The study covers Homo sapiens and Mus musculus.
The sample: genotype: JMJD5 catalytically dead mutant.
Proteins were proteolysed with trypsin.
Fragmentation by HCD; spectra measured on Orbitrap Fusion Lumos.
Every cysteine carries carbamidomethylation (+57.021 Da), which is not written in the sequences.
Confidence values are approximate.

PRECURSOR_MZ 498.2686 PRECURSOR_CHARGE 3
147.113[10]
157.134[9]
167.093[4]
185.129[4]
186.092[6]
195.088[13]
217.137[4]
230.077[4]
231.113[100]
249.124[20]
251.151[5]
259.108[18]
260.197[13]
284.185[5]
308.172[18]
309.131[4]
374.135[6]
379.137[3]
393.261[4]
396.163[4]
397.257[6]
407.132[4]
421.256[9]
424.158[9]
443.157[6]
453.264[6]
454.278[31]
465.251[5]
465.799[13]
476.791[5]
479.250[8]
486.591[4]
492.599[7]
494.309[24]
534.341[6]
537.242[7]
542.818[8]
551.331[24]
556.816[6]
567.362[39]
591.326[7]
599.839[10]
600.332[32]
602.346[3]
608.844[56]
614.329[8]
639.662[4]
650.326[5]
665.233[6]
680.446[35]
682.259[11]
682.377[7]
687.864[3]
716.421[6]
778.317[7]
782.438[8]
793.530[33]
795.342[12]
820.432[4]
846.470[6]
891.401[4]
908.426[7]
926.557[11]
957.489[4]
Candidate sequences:
1) EFDNGHLLLGHLK, 0.99
Mods: none
Chemical formula: C68H105N19O19
Calculated mass: 1491.7834 Da
Mass error: +0.4 ppm
Measured neutral mass: 1491.784 Da
Residues whose order the peaks leave open: none
Interpreted peaks: y1 at 147.113 | y2 at 260.197 | y3 at 397.257 | y4 at 454.278 | y5 at 567.362 | y5²⁺ at 284.185 | y6 at 680.446 | y7 at 793.530 | y8²⁺ at 465.799 | y9²⁺ at 494.309 | y10²⁺ at 551.331 | y11²⁺ at 608.844 | y12²⁺ at 682.377 | y10-NH3²⁺ at 542.818 | y11-H2O²⁺ at 599.839 | y11-NH3²⁺ at 600.332 | b2-H2O at 259.108 | b3-H2O at 374.135 | b6-H2O at 682.259 | b7-H2O at 795.342 | b8-H2O at 908.426 | a2 at 249.124 | p-NH3³⁺ at 492.599 | internal GH-CO at 167.093 | internal GH at 195.088 | internal DN at 230.077 | internal HL at 251.151 | internal GHL at 308.172 | internal NGH at 309.131 | internal GHLL at 421.256 | internal DNGH at 424.158